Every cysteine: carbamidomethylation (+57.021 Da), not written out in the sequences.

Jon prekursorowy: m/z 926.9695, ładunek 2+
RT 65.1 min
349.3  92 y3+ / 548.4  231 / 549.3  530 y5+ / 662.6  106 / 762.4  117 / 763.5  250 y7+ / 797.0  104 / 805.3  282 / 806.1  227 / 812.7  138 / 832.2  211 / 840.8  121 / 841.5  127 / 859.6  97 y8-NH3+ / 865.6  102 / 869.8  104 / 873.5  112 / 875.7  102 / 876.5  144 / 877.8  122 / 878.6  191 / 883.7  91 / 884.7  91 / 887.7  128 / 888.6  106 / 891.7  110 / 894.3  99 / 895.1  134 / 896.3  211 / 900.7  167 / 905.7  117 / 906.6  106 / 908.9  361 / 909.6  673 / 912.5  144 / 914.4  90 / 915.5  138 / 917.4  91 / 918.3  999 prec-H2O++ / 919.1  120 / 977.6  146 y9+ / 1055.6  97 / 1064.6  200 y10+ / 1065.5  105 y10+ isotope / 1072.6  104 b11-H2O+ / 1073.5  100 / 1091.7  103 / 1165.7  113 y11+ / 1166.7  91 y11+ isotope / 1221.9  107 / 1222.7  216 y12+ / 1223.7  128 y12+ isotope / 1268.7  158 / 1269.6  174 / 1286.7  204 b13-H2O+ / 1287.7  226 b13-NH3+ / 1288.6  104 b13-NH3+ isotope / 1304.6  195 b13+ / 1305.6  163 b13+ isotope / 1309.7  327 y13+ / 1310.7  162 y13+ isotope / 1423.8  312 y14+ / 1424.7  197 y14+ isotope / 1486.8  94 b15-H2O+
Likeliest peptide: TAAWNSGTSTLTITVN(deam)SK
Match confidence: 95%
Could also be: none
Chemical formula: C79H129N21O30 | Theoretical neutral mass: 1851.9214 Da | Error: +1.6 ppm | Cleavages seen: 9 of 17 | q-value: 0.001 | Protein match: Outer surface protein A (ospA, P0CL66) | Location: 213-230 | Species: Borreliella burgdorferi

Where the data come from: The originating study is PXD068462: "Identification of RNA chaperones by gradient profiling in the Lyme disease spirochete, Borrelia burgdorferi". The sample was obtained from Borreliella burgdorferi. The sample: run type: fraction series; strain: B31-5A4; material: cell lysate; medium: BSK-II medium; extract: glycerol gradient 10-40% fraction; fraction: fraction 1. The peptides result from digestion with trypsin. MS instrument: LTQ Orbitrap Velos | fragmentation: CID. Low-resolution MS/MS; allow 0.5 m/z on fragment masses.